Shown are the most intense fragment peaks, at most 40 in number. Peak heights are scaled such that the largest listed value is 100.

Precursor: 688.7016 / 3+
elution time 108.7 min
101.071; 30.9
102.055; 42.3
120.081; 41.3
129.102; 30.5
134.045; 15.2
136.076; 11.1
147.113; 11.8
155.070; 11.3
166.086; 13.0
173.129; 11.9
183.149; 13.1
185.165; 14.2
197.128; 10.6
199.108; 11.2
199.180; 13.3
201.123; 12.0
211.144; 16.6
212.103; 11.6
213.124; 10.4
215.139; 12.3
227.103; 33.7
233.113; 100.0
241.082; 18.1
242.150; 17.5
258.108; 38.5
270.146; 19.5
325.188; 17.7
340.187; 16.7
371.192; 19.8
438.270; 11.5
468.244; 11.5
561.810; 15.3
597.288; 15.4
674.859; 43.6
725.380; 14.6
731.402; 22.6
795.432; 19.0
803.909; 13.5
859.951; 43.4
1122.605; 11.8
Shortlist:
1. IPGGLSEAKPATPEIQEIVD (confident, 99%)
Mass error: +2.1 ppm | Matched intensity: 75% | Bond coverage: 11 of 19 | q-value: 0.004 | Source protein: Cystatin-A (CSTA, P01040) | Taxon: Homo sapiens | Peptide ends: one end was not made by the enzyme | Order not shown by the fragments: I1-P2, S6-A8, K9-T12, P13-E14
Explained peaks: Imm-Q (101.07), Imm-E (102.06), y1 (134.05), int. LS-CO (173.13), a2 (183.15), int. TP (199.11), int. LS (201.12), b2 (211.14), int. PGG (212.10), int. PE (227.10), y2 (233.11), int. IQ (242.15), int. QE (258.11), int. PAT (270.15), b4 (325.19), int. PEI (340.19), int. EIQ (371.19), b5 (438.27), int. PEIQ (468.24), b12++ (561.81), int. PEIQE (597.29), b14++ (674.86), b8 (725.38), b15++ (731.40), b16++ (795.43), b17++ (859.95), b12 (1122.61)

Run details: Source species: Homo sapiens. The sample: material: skin stratum corneum (tape strip); clinical group: actinic keratosis lesion. Proteolytic enzyme: trypsin. Fragmentation by HCD; spectra measured on Q Exactive.